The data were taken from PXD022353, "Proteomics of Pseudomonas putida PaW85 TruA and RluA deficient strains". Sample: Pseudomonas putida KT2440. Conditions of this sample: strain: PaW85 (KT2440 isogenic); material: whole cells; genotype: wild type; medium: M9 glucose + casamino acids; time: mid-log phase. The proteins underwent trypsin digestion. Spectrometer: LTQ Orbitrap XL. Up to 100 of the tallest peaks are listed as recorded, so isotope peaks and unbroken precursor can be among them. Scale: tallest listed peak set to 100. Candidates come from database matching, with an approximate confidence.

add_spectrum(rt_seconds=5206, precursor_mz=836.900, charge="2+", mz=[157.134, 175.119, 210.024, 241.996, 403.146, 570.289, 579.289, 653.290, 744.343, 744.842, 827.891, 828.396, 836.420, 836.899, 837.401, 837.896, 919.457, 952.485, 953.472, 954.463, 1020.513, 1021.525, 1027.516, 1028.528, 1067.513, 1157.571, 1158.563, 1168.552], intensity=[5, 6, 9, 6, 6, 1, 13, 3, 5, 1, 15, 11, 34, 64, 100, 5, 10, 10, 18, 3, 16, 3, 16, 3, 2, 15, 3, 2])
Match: TGDEIHTSMEAGAVVR 0.90
Explained intensity: 70% | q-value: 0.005 | Protein's organism: Pseudomonas putida | Observed mass: 1671.785 Da | Residues the ladder does not order: T1-E4, S8-V15
Peak identities:
y1	175.119
b4	403.146
y11-H2O++	570.289
y11++	579.289
b6	653.290
precursor-H2O++	827.891
precursor-H2O++ 13C	828.396
precursor++	836.899
precursor++ 13C	837.401
precursor++ 13C2	837.896
y9	919.457
y10	1020.513
y10 13C	1021.525
y11	1157.571